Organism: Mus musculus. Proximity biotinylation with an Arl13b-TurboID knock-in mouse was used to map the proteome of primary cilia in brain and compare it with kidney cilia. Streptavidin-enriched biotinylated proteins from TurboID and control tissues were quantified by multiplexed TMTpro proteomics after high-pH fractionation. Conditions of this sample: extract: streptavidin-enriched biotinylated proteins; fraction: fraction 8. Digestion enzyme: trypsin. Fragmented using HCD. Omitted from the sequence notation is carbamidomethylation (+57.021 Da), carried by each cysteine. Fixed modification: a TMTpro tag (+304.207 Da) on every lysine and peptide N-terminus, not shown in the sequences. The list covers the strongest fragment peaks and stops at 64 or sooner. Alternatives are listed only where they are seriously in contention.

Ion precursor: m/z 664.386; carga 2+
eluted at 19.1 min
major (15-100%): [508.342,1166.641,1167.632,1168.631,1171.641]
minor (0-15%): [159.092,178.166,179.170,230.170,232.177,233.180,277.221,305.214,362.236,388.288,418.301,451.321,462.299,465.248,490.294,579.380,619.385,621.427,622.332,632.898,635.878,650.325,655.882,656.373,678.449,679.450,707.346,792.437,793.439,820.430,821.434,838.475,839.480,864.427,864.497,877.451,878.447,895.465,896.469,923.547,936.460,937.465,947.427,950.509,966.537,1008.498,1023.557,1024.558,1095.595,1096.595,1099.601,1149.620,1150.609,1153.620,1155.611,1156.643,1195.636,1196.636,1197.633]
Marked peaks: 305.214: cleaved tag, 362.236: b1, 451.321: y1, 462.299: a2, 490.294: b2, 508.342: y2, 621.427: y3, 622.332: a3, 650.325: b3, 678.449: y4, 707.346: b4, 792.437: a5, 820.430: b5, 838.475: y5, 877.451: b6, 966.537: y6
First choice: GQCGIGK
Posterior probability: 0.99
Modifications: only the fixed ones; Intensity explained: 17%; Protein: Rho GTPase-activating protein 35 (Arhgap35, Q91YM2); Taxon: Mus musculus; Observed mass: 1326.757 Da